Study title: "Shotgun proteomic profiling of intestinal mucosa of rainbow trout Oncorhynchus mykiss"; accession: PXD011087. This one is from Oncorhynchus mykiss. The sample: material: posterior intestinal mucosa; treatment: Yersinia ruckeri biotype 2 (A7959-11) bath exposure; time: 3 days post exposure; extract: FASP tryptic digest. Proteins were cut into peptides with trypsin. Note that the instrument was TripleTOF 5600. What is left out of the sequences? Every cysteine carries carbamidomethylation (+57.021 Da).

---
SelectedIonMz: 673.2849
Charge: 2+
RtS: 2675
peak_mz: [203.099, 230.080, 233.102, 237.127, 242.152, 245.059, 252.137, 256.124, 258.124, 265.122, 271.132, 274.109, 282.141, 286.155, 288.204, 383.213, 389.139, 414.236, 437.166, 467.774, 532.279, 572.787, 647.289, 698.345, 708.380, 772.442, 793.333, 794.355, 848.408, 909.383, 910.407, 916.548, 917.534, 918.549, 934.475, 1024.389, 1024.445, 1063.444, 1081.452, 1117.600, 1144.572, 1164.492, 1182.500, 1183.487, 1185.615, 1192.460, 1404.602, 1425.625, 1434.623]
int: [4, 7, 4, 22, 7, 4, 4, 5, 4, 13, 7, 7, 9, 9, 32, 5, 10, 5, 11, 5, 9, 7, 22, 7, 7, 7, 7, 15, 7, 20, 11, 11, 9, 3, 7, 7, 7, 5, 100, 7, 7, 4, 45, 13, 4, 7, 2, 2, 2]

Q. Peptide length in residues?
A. A total of 11 residues.

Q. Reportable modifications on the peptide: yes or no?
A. No reportable modification.

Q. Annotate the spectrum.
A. y2 288.204; y4 532.279; y5 647.289; y6 794.355; y7 909.383; y9 1081.452; y10 1182.500; b2 265.122; b4 437.166; y9-H2O 1063.444; y10-H2O 1164.492; a2 237.127

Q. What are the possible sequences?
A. YTGDDFDEDLR (0.99)

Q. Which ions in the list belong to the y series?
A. y2, y4, y5, y6, y7, y9 and y10.